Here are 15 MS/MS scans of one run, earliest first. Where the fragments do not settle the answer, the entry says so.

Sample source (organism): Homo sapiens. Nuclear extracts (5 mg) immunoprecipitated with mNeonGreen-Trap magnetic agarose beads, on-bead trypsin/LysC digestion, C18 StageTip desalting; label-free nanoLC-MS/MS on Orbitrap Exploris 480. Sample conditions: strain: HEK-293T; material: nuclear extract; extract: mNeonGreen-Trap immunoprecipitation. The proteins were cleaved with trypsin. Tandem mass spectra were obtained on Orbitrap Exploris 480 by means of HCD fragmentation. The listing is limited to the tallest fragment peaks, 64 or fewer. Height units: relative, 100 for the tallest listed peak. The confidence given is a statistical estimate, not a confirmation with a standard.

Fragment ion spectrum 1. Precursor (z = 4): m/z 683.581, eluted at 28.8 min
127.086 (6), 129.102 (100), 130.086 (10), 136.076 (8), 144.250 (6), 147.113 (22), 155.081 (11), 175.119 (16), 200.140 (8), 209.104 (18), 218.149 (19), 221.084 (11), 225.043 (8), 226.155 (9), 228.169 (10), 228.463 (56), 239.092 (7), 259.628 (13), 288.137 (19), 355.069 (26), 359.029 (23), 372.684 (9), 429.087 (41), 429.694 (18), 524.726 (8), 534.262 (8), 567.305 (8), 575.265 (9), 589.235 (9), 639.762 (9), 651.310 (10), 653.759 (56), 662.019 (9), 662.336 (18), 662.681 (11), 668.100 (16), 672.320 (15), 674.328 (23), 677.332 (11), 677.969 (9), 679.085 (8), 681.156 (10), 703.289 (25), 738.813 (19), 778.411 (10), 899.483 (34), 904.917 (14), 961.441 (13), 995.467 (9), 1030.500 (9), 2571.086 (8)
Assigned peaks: 129.102 is y(1)-18; 130.086 is y(1)-17; 147.113 is y(1); 200.140 is y(2)-18; 209.104 is b(2); 218.149 is y(2); 259.628 is b(5)(2+); 288.137 is b(6)(2+); 429.694 is b(9)(2+); 524.726 is b(11)(2+); 575.265 is b(6); 589.235 is b(12)(2+); 653.759 is b(13)(2+); 672.320 is b(7); 674.328 is y(6); 679.085 is precursor-18(4+); 703.289 is b(14)(2+); 738.813 is b(15)(2+); 899.483 is y(8); 1030.500 is y(19)(2+)
Possible identities: {"HAATHGPADCSEEVAEVKPKPETEAK": "99%"}
Modified residues: none
Molecular formula: C115H183N33O42S
Matched intensity: 51%
Cleavages seen: 14 of 25
Protein match: Zinc finger protein 668 (ZNF668, Q96K58)
Observed mass: 2730.295 Da

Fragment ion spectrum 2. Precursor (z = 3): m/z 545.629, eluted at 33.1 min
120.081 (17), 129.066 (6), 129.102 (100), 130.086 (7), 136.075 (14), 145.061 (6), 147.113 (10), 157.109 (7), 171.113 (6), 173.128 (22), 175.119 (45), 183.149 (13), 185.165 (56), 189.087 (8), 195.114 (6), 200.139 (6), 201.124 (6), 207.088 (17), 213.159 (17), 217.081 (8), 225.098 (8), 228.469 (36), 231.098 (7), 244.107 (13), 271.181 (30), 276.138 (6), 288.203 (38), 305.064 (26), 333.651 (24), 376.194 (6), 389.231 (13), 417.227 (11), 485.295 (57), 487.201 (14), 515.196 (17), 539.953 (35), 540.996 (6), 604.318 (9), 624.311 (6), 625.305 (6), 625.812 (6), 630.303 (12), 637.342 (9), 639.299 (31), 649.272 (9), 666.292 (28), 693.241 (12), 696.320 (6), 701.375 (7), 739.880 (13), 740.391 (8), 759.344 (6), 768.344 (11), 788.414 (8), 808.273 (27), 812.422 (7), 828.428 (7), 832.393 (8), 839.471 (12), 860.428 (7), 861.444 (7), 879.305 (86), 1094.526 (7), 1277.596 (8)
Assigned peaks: 157.109 is y(1)-18; 175.119 is y(1); 271.181 is y(4)(2+); 276.138 is b(4)(2+); 333.651 is b(5)(2+); 485.295 is y(8)(2+); 539.953 is precursor-17(3+); 625.812 is b(10)(2+); 649.272 is b(5)-17; 666.292 is b(5); 839.471 is y(7)-17; 1094.526 is b(9)
Possible identities: {"RQEHDISLDRIPR": "99%"}
Modified residues: none
Molecular formula: C68H115N25O22
Matched intensity: 25%
Cleavages seen: 5 of 12
Protein match: Symplekin (SYMPK, Q92797)
Observed mass: 1633.865 Da

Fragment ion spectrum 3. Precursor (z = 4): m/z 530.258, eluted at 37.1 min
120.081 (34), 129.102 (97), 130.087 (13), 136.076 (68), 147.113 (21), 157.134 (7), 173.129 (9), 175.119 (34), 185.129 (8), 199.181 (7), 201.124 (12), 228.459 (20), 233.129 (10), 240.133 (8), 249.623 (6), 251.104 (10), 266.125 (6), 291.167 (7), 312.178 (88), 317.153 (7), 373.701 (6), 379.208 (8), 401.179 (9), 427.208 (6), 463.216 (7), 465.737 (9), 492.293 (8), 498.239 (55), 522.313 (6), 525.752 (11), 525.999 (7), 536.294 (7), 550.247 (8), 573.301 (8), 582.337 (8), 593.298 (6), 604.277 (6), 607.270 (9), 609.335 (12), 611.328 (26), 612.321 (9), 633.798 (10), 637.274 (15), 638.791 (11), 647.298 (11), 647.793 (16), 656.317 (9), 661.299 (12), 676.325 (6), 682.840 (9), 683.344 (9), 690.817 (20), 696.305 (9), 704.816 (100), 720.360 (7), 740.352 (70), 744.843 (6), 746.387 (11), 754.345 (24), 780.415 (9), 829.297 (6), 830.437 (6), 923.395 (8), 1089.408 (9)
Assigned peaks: 120.081 is immonium F; 136.076 is immonium Y; 157.134 is int. IA-28; 175.119 is y(1); 185.129 is int. IA; 249.623 is b(4)(2+); 312.178 is y(2); 401.179 is b(3); 427.208 is y(3); 498.239 is b(4); 525.752 is precursor-18(4+); 525.999 is precursor-17(4+); 604.277 is b(9)(2+); 611.328 is y(5); 638.791 is b(10)-18(2+); 647.793 is b(10)(2+); 661.299 is b(5); 696.305 is b(11)-17(2+); 704.816 is b(11)(2+); 720.360 is y(12)-18(2+); 754.345 is b(12)(2+); 923.395 is b(7)
Possible identities: {"DREPYFDRQSNVIADHR": "99%"}
Modified residues: none
Molecular formula: C90H136N30O30
Matched intensity: 51%
Cleavages seen: 11 of 16
Protein match: YLP motif-containing protein 1 (YLPM1, P49750)
Observed mass: 2117.003 Da

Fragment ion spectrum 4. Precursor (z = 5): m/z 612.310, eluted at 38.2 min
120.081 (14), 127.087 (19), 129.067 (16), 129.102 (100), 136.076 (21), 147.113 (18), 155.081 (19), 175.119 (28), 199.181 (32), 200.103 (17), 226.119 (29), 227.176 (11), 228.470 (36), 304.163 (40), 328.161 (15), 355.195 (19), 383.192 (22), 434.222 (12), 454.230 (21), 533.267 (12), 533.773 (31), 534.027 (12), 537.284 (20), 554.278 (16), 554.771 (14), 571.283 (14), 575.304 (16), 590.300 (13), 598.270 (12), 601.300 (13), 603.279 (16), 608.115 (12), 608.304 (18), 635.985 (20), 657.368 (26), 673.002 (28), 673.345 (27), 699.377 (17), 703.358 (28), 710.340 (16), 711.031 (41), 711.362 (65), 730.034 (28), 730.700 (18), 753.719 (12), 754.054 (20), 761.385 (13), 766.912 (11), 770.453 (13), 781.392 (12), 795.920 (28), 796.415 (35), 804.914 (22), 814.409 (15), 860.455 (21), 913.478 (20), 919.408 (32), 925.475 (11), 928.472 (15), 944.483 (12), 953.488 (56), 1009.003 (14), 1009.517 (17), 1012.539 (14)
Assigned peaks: 129.102 is y(1)-18; 147.113 is y(1); 200.103 is int. AAG; 226.119 is int. AGP; 328.161 is int. AQQ; 383.192 is b(4)-18; 434.222 is y(4); 454.230 is b(5)-18; 571.283 is y(5); 575.304 is y(10)(2+); 635.985 is y(17)(3+); 699.377 is y(6); 710.340 is b(7)-18; 711.031 is y(19)(3+); 711.362 is y(19)(3+) 13C; 730.034 is y(20)(3+); 753.719 is y(21)(3+); 754.054 is y(21)(3+) 13C; 781.392 is b(8)-18; 814.409 is y(7); 860.455 is y(15)(2+); 913.478 is y(8); 944.483 is y(17)-18(2+); 953.488 is y(17)(2+); 1009.003 is y(18)-17(2+); 1012.539 is y(9)
Possible identities: {"EGTLAQQAAGPQGEEALEKHVVDKHASEK": "99%"}
Modified residues: none
Molecular formula: C129H209N39O47
Matched intensity: 46%
Cleavages seen: 13 of 28
Protein match: MAP7 domain-containing protein 2 (MAP7D2, Q96T17)
Observed mass: 3056.514 Da

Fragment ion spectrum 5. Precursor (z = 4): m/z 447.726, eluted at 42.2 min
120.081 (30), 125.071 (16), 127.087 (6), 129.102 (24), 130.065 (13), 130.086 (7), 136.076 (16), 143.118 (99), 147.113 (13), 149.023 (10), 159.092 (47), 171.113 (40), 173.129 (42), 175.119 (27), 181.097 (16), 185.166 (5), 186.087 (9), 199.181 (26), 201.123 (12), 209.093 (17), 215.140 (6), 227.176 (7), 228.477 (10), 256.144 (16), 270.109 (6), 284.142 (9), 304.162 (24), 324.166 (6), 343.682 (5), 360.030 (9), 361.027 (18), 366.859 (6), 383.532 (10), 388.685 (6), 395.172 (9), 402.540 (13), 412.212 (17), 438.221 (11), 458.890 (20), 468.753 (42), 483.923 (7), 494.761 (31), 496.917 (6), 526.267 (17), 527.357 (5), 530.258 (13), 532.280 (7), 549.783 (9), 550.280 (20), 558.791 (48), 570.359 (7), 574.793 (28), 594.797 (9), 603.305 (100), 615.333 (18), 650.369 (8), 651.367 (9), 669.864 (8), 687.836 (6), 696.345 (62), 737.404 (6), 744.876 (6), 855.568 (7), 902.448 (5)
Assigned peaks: 143.118 is a(2); 159.092 is immonium W; 171.113 is b(2); 175.119 is y(1); 256.144 is int. PW-28; 270.109 is int. GPD; 284.142 is int. PW; 304.162 is y(2); 343.682 is y(5)(2+); 383.532 is y(9)(3+); 402.540 is y(10)(3+); 412.212 is y(6)(2+); 468.753 is y(7)(2+); 496.917 is y(12)(3+); 526.267 is y(8)(2+); 530.258 is y(4); 574.793 is y(9)(2+); 594.797 is y(10)-17(2+); 603.305 is y(10)(2+); 687.836 is y(11)-17(2+); 696.345 is y(11)(2+); 744.876 is y(12)(2+)
Possible identities: {"AVEPWGPDLHRPEER": "99%"}
Modified residues: none
Molecular formula: C79H118N24O24
Matched intensity: 51%
Cleavages seen: 12 of 14
Protein match: Zinc finger protein 48 (ZNF48, Q96MX3)
Observed mass: 1786.875 Da

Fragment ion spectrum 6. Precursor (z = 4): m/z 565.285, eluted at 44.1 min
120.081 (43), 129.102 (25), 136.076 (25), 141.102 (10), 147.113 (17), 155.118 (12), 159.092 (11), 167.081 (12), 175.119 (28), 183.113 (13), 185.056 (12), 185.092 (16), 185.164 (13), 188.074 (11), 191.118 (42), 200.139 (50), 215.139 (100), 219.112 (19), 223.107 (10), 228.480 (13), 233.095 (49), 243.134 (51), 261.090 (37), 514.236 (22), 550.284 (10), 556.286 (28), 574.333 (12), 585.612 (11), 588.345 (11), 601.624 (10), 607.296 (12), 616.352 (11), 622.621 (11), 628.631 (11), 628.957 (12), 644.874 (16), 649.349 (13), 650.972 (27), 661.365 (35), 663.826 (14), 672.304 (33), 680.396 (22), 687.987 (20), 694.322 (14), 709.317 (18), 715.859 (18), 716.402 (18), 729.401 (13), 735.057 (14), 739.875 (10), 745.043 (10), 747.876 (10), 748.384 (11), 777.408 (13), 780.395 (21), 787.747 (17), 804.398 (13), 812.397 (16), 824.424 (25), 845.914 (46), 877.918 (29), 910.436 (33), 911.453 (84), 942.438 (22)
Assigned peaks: 129.102 is y(1)-18; 147.113 is y(1); 159.092 is immonium W; 514.236 is b(6); 556.286 is b(11)(2+); 663.826 is b(13)(2+); 716.402 is y(6)
Possible identities: {"ARGGGDIRDVNTNSENWAVVK": "90%"}
Modified residues: none
Molecular formula: C94H152N32O33
Matched intensity: 9%
Cleavages seen: 5 of 20
Protein match: 3'-5' RNA helicase YTHDC2 (YTHDC2, Q9H6S0)
Observed mass: 2257.111 Da

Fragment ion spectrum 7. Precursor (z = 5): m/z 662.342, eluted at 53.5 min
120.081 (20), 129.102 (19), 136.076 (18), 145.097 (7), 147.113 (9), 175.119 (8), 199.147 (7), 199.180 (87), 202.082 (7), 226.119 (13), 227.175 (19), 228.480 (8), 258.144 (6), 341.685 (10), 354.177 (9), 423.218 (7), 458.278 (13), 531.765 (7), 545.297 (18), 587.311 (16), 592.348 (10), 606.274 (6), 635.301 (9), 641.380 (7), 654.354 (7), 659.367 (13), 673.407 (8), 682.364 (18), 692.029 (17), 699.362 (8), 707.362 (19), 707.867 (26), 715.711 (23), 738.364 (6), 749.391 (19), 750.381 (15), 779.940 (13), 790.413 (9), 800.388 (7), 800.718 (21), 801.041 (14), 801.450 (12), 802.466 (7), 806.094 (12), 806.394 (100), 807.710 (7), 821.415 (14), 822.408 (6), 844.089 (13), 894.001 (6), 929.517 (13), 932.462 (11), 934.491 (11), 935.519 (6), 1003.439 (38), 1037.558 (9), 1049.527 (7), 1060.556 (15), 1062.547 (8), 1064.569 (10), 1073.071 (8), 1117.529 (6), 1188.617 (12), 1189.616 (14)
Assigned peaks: 120.081 is immonium F; 136.076 is immonium Y; 175.119 is y(1); 258.144 is int. GTV; 341.685 is y(6)(2+); 423.218 is y(7)(2+); 458.278 is y(4); 531.765 is b(10)(2+); 545.297 is y(5); 659.367 is b(6); 682.364 is y(6); 692.029 is y(19)(3+); 715.711 is y(20)(3+); 749.391 is y(21)(3+); 750.381 is y(14)-17(2+); 790.413 is b(7); 1037.558 is y(19)(2+); 1060.556 is y(30)(3+); 1064.569 is y(20)-17(2+); 1073.071 is y(20)(2+)
Possible identities: {"KLNTTTMSNATANSSIRPIFGGTVYHSPVSR": "90%"}
Modified residues: none
Molecular formula: C142H231N43O46S
Matched intensity: 28%
Cleavages seen: 11 of 30
Protein match: Protein regulator of cytokinesis 1 (PRC1, O43663)
Observed mass: 3306.674 Da

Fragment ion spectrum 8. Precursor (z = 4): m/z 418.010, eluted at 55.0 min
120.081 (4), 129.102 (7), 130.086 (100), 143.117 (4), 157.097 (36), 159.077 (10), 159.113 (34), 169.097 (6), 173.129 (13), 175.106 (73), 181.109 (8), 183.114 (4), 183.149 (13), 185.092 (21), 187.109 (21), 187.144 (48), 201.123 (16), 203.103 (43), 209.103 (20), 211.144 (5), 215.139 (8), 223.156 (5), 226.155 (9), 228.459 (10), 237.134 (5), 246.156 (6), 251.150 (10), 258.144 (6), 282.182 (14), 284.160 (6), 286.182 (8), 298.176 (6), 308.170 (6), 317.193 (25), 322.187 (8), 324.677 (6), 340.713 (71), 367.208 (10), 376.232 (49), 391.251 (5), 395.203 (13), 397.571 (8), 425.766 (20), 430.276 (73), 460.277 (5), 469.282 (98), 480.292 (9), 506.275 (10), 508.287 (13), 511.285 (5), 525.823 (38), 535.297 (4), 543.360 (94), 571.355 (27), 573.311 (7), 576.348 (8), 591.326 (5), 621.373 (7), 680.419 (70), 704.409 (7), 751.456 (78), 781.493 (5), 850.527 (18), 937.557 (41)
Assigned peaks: 129.102 is y(1)-18; 130.086 is y(1)-17; 237.134 is b(2); 286.182 is y(6)(2+); 391.251 is y(8)(2+); 571.355 is y(6); 573.311 is b(6)-18; 591.326 is b(6); 704.409 is b(7); 781.493 is y(8)
Possible identities: {"VHGPLSLLAPLPAAGKK": "90%"}
Modified residues: none
Molecular formula: C78H133N21O19
Matched intensity: 12%
Cleavages seen: 5 of 16
Protein match: Zinc finger protein 579 (ZNF579, Q8NAF0)
Observed mass: 1668.011 Da
Apparently also in the isolation window: TTISVAHLLAAR, charge 3, m/z 418.25; its peaks: 203.103 is b(2); 246.156 is y(2); 317.193 is y(3); 430.276 is y(4); 543.360 is y(5); 680.419 is y(6); 751.456 is y(7); 850.527 is y(8); 937.557 is y(9)

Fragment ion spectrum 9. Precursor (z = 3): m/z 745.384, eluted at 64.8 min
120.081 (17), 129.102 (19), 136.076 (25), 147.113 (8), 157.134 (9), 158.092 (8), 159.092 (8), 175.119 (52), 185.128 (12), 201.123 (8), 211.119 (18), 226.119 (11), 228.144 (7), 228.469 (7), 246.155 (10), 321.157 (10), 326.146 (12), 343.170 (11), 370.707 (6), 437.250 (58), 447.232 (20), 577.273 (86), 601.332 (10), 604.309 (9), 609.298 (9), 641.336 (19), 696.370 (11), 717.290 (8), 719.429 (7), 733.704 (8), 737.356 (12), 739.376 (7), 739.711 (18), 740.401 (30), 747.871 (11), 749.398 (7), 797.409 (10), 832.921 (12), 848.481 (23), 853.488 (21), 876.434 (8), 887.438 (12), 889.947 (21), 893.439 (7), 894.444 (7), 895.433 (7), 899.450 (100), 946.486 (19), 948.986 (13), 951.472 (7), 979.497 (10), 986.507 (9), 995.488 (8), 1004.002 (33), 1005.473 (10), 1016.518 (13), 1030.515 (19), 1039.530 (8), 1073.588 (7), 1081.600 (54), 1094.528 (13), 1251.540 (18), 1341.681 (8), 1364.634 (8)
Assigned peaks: 136.076 is immonium Y; 158.092 is y(1)-17; 175.119 is y(1); 211.119 is b(2)-17; 228.144 is b(2); 321.157 is y(2)-17; 326.146 is b(3)-17; 343.170 is b(3); 370.707 is b(7)(2+); 437.250 is y(3); 447.232 is y(7)(2+); 577.273 is y(9)(2+); 609.298 is y(5); 641.336 is b(6); 737.356 is y(6); 739.376 is precursor-18(3+); 739.711 is precursor-17(3+); 740.401 is b(7); 747.871 is y(12)(2+); 749.398 is b(13)(2+); 797.409 is y(13)(2+); 832.921 is y(14)(2+); 853.488 is b(8); 876.434 is y(7)-17; 889.947 is y(15)(2+); 899.450 is b(16)(2+); 946.486 is y(16)(2+); 948.986 is b(17)(2+); 995.488 is y(17)-17(2+); 1004.002 is y(17)(2+); 1005.473 is y(8)-17; 1030.515 is b(18)(2+); 1081.600 is b(10); 1251.540 is y(10)-17; 1341.681 is b(12); 1364.634 is y(11)-17
Possible identities: {"ARDINAVLIDMERQGDVYR": "99%"}
Modified residues: none
Molecular formula: C94H156N30O31S
Matched intensity: 73%
Cleavages seen: 14 of 18
Protein match: Double-stranded RNA-specific adenosine deaminase (ADAR, P55265)
Observed mass: 2233.130 Da

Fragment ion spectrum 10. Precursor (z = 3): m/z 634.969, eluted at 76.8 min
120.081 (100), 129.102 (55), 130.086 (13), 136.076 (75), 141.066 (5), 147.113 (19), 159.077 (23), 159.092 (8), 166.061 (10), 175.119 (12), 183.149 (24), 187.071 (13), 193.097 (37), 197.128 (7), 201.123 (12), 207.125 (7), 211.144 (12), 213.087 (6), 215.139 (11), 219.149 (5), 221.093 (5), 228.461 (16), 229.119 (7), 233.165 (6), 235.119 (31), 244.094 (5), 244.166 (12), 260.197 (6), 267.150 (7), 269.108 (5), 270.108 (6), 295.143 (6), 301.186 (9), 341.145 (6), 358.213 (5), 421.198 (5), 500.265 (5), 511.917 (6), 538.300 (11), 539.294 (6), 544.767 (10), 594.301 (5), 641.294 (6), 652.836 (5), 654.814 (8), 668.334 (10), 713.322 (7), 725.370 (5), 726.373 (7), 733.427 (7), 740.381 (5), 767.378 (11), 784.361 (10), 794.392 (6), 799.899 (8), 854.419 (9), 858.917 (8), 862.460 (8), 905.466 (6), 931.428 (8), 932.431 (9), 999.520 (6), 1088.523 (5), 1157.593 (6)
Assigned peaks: 120.081 is immonium F; 129.102 is y(1)-18; 130.086 is y(1)-17; 136.076 is immonium Y; 147.113 is y(1); 159.077 is a(2); 187.071 is b(2); 260.197 is y(2); 740.381 is y(6); 794.392 is y(13)(2+); 854.419 is y(7); 858.917 is y(14)(2+)
Possible identities: {"DAEMDRIFANTESYLK": "90%"}
Modified residues: none
Molecular formula: C82H127N21O29S
Matched intensity: 42%
Cleavages seen: 6 of 15
Protein match: Nuclear cap-binding protein subunit 1 (NCBP1, Q09161)
Observed mass: 1901.885 Da

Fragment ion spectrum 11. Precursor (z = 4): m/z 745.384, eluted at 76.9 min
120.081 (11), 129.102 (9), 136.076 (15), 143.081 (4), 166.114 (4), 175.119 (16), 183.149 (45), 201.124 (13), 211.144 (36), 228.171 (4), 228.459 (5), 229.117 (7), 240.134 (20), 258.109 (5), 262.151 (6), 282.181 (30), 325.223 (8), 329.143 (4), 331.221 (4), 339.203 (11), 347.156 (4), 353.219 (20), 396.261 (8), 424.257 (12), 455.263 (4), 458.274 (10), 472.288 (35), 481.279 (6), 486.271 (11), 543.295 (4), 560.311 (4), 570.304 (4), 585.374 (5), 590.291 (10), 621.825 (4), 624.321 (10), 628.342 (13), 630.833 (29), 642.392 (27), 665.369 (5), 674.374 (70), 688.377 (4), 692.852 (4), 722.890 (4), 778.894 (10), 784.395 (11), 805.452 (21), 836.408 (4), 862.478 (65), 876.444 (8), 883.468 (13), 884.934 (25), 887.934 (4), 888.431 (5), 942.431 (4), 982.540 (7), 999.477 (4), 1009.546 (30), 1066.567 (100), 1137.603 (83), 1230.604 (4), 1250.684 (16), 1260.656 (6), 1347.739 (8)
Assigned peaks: 120.081 is immonium F; 166.114 is y(2)(2+); 175.119 is y(1); 331.221 is y(2); 570.304 is b(5); 590.291 is y(15)(3+); 624.321 is y(10)(2+); 692.852 is y(11)(2+); 778.894 is y(13)(2+); 784.395 is b(7); 836.408 is y(14)(2+); 883.468 is b(8); 884.934 is y(15)(2+); 982.540 is b(9); 1230.604 is y(10)-17
Possible identities: {"TFLHAVDVVLDPDTAHPDLFLSEDRR": "90%"}
Modified residues: none
Molecular formula: C133H204N36O42
Matched intensity: 14%
Cleavages seen: 11 of 25
Protein match: Butyrophilin subfamily 2 member A1 (BTN2A1, Q7KYR7)
Observed mass: 2977.507 Da
Apparently also in the isolation window: AAPLAGFGYGLPISR, charge 2, m/z 745.41; its peaks: 143.081 is b(2); 240.134 is b(3); 262.151 is y(2); 353.219 is b(4); 424.257 is b(5); 472.288 is y(4); 481.279 is b(6); 585.374 is y(5); 628.342 is b(7); 642.392 is y(6); 805.452 is y(7); 862.478 is y(8); 1009.546 is y(9); 1066.567 is y(10); 1137.603 is y(11); 1250.684 is y(12); 1347.739 is y(13)

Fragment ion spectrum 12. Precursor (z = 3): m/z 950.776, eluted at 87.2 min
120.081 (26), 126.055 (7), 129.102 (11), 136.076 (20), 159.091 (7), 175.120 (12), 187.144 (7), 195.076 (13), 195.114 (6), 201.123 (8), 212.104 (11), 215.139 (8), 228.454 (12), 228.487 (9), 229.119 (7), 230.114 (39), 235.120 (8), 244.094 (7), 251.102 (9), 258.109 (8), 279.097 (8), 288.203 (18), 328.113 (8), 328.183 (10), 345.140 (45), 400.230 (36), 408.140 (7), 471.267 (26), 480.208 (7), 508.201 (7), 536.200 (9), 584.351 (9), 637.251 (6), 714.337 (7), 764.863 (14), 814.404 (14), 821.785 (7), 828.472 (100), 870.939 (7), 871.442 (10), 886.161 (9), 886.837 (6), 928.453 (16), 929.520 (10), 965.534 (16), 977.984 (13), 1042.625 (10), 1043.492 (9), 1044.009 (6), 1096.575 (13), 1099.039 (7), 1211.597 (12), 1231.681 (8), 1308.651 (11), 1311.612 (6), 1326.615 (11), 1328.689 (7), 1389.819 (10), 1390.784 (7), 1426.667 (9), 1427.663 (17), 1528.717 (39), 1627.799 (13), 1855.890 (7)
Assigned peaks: 120.081 is immonium F; 136.076 is immonium Y; 175.120 is y(1); 201.123 is int. VT; 212.104 is b(2)-18; 229.119 is int. DL; 230.114 is b(2); 235.120 is int. HP; 244.094 is int. QD; 251.102 is int. DY-28; 258.109 is int. EQ; 279.097 is int. DY; 328.113 is b(3)-17; 328.183 is int. VDL; 345.140 is b(3); 400.230 is y(4); 408.140 is int. DYE; 471.267 is y(5); 480.208 is a(4); 508.201 is b(4); 536.200 is int. QDYE; 584.351 is y(6); 637.251 is b(5); 714.337 is y(13)(2+); 764.863 is y(14)(2+); 814.404 is y(15)(2+); 828.472 is y(8); 870.939 is y(16)(2+); 871.442 is y(16)(2+) 13C; 928.453 is y(17)(2+); 965.534 is y(9); 977.984 is y(18)(2+); 1043.492 is y(19)(2+); 1096.575 is y(10); 1099.039 is y(20)-17(2+); 1211.597 is y(11); 1326.615 is y(12); 1427.663 is y(13); 1528.717 is y(14); 1627.799 is y(15); 1855.890 is y(17)
Possible identities: {"TQDYEQMVDLVTTDDMHPFLAPAGR": "99%"}
Modified residues: none
Molecular formula: C123H188N32O42S2
Matched intensity: 76%
Cleavages seen: 20 of 24
Protein match: 3'-5' exoribonuclease HELZ2 (HELZ2, Q9BYK8)
Observed mass: 2849.306 Da

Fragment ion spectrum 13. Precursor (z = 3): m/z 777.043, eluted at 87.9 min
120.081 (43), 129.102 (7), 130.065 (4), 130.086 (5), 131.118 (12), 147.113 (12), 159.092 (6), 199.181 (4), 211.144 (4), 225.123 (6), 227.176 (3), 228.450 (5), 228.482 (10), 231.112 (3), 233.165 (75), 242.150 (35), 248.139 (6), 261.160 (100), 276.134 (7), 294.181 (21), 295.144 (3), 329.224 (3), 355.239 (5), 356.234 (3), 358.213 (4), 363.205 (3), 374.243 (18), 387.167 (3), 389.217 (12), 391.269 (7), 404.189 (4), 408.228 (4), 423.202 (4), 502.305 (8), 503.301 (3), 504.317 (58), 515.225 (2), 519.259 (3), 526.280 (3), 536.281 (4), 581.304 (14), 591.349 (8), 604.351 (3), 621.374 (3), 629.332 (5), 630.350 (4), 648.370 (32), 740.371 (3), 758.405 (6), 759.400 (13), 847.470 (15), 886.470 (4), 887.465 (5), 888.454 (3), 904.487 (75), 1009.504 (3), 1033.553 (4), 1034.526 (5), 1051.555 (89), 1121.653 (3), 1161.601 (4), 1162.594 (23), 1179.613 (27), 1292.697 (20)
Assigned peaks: 120.081 is immonium F; 129.102 is y(1)-18; 130.086 is y(1)-17; 147.113 is y(1); 159.092 is immonium W; 1009.504 is y(8)
Possible identities: {"QGFSKDPSTWSVDEVIQFMK": "60%", "anything else": "40%"}
Observed mass: 2328.107 Da

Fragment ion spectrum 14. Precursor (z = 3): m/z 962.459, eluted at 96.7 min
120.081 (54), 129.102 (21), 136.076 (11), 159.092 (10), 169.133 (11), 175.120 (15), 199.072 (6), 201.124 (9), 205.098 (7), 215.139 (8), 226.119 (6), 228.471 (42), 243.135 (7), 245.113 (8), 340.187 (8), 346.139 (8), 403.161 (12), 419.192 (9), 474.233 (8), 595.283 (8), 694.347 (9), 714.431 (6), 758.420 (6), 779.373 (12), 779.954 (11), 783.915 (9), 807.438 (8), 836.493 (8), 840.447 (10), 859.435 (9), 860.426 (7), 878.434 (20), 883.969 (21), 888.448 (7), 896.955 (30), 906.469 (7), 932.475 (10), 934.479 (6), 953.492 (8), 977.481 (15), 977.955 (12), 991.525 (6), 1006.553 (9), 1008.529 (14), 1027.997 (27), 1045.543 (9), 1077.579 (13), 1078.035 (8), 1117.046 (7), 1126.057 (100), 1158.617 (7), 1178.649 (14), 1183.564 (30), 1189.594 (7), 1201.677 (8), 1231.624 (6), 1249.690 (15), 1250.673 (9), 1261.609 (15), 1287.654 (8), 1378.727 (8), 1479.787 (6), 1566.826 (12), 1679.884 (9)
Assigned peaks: 120.081 is immonium F; 136.076 is immonium Y; 175.120 is y(1); 199.072 is b(2)-18; 346.139 is b(3)-18; 403.161 is b(4)-18; 419.192 is int. FGVD; 859.435 is y(6); 977.481 is y(15)(2+); 1027.997 is y(16)(2+); 1117.046 is y(18)-18(2+); 1126.057 is y(18)(2+); 1183.564 is y(19)(2+); 1261.609 is y(21)(2+)
Possible identities: {"ESFGVDPVTSQNVQYFLDRFYMSR": "90%"}
Modified residues: none
Molecular formula: C130H189N33O40S
Matched intensity: 37%
Cleavages seen: 7 of 23
Protein match: [Pyruvate dehydrogenase (acetyl-transferring)] kinase isozyme 1, mitochondrial (PDK1, Q15118)
Observed mass: 2884.355 Da

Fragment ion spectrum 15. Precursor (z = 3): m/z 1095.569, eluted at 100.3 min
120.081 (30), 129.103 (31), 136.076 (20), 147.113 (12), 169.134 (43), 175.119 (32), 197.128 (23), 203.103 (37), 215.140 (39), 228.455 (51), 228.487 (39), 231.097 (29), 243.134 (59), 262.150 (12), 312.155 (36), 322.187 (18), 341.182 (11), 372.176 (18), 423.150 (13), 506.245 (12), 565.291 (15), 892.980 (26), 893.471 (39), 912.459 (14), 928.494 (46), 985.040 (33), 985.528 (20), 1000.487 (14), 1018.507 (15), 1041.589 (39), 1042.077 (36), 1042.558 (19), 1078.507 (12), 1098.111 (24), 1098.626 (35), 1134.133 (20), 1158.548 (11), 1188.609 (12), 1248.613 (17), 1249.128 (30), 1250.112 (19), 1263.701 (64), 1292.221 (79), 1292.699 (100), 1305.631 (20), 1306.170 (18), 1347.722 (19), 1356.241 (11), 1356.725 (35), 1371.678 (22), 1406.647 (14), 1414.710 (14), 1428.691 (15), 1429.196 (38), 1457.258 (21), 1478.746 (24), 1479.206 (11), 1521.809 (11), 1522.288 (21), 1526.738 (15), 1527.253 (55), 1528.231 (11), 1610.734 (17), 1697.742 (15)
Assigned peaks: 129.103 is y(1)-18; 136.076 is immonium Y; 147.113 is y(1); 215.140 is a(2); 243.134 is b(2); 372.176 is b(3); 892.980 is y(15)(2+); 928.494 is y(16)(2+); 985.040 is y(17)(2+); 1041.589 is y(18)(2+); 1098.111 is y(19)(2+); 1188.609 is y(10); 1263.701 is y(22)(2+); 1292.221 is y(23)(2+); 1347.722 is y(24)-17(2+); 1356.241 is y(24)(2+); 1457.258 is y(26)(2+); 1521.809 is y(27)(2+)
Possible identities: {"IEESDQGPYAIILAPTRELAQQIEEETIK": "90%"}
Modified residues: none
Molecular formula: C144H234N36O51
Matched intensity: 33%
Cleavages seen: 12 of 28
Protein match: Probable ATP-dependent RNA helicase DDX23 (DDX23, Q9BUQ8)
Observed mass: 3283.685 Da